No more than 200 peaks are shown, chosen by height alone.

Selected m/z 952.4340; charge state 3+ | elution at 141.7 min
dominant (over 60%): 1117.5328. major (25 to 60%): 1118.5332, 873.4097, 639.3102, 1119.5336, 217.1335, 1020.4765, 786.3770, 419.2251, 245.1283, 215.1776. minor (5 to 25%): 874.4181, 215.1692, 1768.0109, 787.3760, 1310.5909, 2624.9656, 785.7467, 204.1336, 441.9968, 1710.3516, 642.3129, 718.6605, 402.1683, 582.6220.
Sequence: IGWSLNYC(cam)STQLGEEPFSFGYGGTGK
Confidence: 90%
Elemental formula: C129H183N31O41S
Theoretical neutral mass: 2854.2908 Da
Mass error: -3.7 ppm
Intensity explained: 73%
Backbone bonds with an ion: 8 of 25
What each peak is: 204.13 = y2; 217.13 = internal-PF-CO; 245.13 = internal-PF; 419.23 = y5; 639.31 = y7; 786.38 = y8; 787.38 = y8 isotope; 873.41 = y9; 874.42 = y9 isotope; 1020.48 = y10; 1117.53 = y11; 1118.53 = y11 isotope; 1119.53 = y11 2nd isotope; 1310.59 = b11

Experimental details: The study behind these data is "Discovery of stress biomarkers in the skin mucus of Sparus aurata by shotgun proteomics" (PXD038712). Sample species: Sparus aurata. Sample details: material: skin mucus; treatment: hypoxia. The proteins were cleaved with trypsin. The spectra were recorded on Q Exactive.